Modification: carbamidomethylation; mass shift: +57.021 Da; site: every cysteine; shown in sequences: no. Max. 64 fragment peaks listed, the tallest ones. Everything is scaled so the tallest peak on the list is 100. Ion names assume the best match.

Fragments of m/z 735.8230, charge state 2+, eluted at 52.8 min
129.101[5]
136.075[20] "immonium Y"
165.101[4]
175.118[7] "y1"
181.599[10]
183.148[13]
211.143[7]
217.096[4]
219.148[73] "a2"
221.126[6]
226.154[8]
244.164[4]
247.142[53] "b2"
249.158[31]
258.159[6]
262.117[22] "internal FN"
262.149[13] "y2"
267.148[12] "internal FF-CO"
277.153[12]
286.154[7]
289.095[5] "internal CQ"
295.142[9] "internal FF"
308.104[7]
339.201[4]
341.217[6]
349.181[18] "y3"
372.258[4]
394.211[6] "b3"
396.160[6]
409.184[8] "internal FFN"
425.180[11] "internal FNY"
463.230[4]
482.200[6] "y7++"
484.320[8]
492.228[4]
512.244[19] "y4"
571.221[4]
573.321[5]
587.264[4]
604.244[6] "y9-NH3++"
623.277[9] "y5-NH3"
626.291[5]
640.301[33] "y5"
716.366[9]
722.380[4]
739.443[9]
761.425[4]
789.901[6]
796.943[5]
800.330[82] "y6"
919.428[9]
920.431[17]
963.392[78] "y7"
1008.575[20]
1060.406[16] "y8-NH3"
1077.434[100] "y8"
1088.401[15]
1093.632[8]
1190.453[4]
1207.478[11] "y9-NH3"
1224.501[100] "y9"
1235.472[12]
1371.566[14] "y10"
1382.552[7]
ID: VFFNYCQYSSR [very strong]
PTMs: only the fixed ones | Molecular formula: C67H91N17O19S | Calculated monoisotopic mass: 1469.6398 Da | Cleavages seen: 10 of 10 | Precursor neutral mass: 1469.631 Da

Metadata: The peptides result from digestion with trypsin. Spectra were acquired by HCD fragmentation; the instrument was Orbitrap Fusion Lumos.